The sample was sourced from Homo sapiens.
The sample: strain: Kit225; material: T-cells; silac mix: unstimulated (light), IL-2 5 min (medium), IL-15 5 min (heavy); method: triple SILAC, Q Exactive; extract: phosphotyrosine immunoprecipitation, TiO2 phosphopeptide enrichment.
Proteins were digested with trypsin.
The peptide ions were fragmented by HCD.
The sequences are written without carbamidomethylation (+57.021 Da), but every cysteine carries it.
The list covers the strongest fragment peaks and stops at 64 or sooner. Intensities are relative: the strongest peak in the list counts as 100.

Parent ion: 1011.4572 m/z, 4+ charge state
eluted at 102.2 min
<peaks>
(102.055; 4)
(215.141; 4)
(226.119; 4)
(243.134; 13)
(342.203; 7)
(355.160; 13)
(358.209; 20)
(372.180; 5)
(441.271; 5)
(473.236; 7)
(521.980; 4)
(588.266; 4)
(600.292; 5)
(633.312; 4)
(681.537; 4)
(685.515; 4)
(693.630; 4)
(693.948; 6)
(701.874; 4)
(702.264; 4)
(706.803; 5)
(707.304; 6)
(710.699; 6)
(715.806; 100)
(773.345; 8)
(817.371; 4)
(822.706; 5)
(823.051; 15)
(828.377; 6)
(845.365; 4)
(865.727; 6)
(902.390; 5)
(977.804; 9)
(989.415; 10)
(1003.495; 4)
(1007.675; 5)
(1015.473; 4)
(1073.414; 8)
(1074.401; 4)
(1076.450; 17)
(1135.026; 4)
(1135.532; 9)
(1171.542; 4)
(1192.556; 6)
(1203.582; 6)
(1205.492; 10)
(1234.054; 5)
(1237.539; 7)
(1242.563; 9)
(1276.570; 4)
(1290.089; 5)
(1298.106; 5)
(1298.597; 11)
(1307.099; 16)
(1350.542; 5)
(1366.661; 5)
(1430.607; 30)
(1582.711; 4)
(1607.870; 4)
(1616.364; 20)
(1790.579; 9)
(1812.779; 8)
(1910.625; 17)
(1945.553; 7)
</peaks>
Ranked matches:
* IEELDQENEAALENGIKNEENTEPGAESSENADDPNK, probability 0.90
Mods: none | Molecular formula: C163H256N46O74 | Error: +7.8 ppm | Intensity explained: 58% | Species: Homo sapiens | Order not fixed by the main ion series: I1-E2, L4-D5, Q6-A11, L12-E20, N21-E23, P24-A26, N31-A32, P35-K37
Matched peaks: 358.209 [y3 +PNK], 473.236 [y4 +D], 588.266 [y5 +D], 773.345 [y7 +NA], 902.390 [y8 +E], 989.415 [y9 +S], 1076.450 [y10 +S], 1205.492 [y11 +E], 1430.607 [y14 +PGA], 715.806 [y14^2+], 243.134 [b2 +IE], 372.180 [b3 +E], 600.292 [b5 +LD], 1242.563 [b11], 1135.026 [b20^2+], 1307.099 [b23^2+ +NTE], 706.803 [y14-H2O^2+], 1234.054 [b22-NH3^2+], 1298.106 [b23-H2O^2+], 1298.597 [b23-NH3^2+], 215.141 [a2], 226.119 [PGA internal], 355.160 [EPGA internal], 102.055 [immonium E], 707.304 [y14-H2O^2+ isotope], 1135.532 [b20^2+ isotope]